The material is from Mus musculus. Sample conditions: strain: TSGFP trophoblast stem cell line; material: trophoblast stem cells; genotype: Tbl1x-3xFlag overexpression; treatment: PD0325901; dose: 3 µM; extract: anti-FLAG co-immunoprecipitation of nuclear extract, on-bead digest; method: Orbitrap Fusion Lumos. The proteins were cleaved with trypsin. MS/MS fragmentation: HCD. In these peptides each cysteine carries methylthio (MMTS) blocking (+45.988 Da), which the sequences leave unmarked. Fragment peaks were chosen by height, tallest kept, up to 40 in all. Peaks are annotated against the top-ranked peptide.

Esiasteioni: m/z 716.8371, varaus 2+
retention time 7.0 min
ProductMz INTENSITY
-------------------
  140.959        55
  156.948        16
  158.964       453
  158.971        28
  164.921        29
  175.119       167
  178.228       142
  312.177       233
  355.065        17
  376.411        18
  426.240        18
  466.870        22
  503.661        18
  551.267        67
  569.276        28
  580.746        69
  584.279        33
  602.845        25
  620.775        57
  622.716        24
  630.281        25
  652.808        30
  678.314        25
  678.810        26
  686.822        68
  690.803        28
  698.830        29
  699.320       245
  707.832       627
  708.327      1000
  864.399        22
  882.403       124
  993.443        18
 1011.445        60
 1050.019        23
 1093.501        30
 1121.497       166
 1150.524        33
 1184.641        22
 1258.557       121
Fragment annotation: 175.119 y1, 312.177 y2, 551.267 b4, 569.276 y4, 584.279 y9++, 620.775 b10-H2O++, 652.808 y10++, 707.832 precursor-H2O++, 708.327 precursor-NH3++, 864.399 b7, 882.403 y7, 993.443 y8-H2O, 1011.445 y8, 1093.501 a9, 1121.497 b9, 1150.524 y9-NH3, 1258.557 b10
Interpretation: QHREPSEQEHR (confidence 0.99)
PTMs: none
Formula: C57H89N23O21
Calculated mass: 1431.6603 Da
Mass error: -0.5 ppm
Intensity explained: 66%
Bonds covered: 7 of 10
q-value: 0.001
Neutral mass: 1431.660 Da
Stretches of unproven order: P5-E7, Q8-E9